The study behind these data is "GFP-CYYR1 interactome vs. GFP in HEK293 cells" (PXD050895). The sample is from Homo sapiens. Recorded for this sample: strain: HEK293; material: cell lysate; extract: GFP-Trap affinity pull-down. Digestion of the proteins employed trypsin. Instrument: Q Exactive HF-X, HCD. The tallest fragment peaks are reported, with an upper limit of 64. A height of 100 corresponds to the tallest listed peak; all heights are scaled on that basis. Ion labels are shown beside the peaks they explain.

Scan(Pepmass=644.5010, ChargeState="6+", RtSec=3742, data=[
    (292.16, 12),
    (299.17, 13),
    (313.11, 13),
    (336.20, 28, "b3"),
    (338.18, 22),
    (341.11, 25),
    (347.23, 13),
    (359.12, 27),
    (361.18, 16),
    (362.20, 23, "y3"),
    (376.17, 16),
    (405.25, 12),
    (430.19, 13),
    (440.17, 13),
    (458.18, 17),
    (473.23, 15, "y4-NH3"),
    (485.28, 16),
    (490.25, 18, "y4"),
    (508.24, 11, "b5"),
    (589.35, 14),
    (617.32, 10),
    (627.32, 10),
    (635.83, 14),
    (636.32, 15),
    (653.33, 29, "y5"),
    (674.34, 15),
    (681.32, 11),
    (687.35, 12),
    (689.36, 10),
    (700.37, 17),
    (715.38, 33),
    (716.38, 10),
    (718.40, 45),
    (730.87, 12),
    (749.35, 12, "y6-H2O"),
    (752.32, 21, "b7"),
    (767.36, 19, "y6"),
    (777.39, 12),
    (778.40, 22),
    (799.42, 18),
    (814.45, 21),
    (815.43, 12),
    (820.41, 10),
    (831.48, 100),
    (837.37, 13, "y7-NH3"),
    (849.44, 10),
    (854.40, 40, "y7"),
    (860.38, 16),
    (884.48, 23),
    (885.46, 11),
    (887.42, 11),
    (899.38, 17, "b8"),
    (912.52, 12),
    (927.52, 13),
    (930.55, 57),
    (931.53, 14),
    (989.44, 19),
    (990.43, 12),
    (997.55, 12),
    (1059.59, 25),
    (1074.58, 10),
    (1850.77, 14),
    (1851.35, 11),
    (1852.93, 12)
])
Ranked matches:
* VHVGDEDFVHLRVFQSLPHENKPLTLSNYQTNK, highly likely, 90%
Chemical formula: C173H265N49O52
Monoisotopic mass: 3860.9598 Da
Precursor error: +0.7 ppm
Backbone bonds with an ion: 9 of 32
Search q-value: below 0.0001
Residues whose order the peaks leave open: V1-V3, G4-D5, E6-D7, V9-L26, T31-K33